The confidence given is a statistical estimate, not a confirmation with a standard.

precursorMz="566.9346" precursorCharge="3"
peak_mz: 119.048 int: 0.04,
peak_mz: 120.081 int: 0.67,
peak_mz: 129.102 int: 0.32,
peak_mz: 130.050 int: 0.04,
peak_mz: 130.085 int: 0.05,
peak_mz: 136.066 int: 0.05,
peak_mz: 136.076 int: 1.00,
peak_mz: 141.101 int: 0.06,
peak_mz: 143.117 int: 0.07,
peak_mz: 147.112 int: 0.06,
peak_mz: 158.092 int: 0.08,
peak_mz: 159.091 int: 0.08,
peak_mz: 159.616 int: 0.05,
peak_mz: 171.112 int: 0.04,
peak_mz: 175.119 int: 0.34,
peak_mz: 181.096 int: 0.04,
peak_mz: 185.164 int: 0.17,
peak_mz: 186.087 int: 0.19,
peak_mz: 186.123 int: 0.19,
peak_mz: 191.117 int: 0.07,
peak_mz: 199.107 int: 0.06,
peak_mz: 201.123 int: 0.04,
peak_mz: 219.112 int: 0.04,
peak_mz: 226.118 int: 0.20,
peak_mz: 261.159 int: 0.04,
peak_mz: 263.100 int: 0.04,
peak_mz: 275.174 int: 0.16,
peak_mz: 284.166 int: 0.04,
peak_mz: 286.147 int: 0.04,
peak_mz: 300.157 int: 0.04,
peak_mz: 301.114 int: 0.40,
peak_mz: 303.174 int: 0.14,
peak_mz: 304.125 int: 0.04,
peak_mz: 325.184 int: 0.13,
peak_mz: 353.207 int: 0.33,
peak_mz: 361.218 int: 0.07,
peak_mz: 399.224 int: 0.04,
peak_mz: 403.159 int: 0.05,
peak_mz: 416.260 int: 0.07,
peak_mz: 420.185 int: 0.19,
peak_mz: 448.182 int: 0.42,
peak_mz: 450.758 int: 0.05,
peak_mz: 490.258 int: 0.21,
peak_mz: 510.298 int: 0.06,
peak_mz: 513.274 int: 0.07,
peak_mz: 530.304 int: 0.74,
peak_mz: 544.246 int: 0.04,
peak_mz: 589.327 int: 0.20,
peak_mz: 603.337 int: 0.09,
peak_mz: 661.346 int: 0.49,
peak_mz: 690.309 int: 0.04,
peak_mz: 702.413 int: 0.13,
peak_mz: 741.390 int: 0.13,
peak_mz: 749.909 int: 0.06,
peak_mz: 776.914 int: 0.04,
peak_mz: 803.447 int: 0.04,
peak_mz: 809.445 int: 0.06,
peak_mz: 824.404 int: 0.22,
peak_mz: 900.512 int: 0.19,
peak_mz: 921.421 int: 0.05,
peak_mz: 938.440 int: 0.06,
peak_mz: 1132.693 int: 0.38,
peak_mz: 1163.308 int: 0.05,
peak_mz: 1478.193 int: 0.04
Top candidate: (cam)-AGDFLEANYMNLQR
P(correct): 0.75
Lower-ranked matches: another sequence or form (confidence 0.25)
Observed mass: 1697.782 Da
Annotated peaks: 136.08 [imm. Y] | 530.30 [y4] | 120.08 [imm. F] | 661.35 [y5] | 448.18 [b4] | 301.11 [b3] | 175.12 [y1] | 824.40 [y6] | 420.19 [a4] | 186.09 [b2] | 303.17 [y2] | 158.09 [a2] | 416.26 [y3] | 513.27 [y4-NH3] | 938.44 [y7] | 921.42 [y7-NH3] | 690.31 [b6] | 261.16 [FL internal] | 286.15 [y2-NH3] | 263.10 [DF internal]

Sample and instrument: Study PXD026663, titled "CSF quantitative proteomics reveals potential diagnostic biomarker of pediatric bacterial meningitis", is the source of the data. Sample: Homo sapiens. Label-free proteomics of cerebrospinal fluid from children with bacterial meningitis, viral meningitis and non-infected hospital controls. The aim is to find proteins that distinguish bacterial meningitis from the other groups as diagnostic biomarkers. Sample details: material: cerebrospinal fluid. Proteolytic enzyme: trypsin. Run on Q Exactive. Peaks come from MaxQuant's processed lists, in which most multiply charged fragments are given as 1+.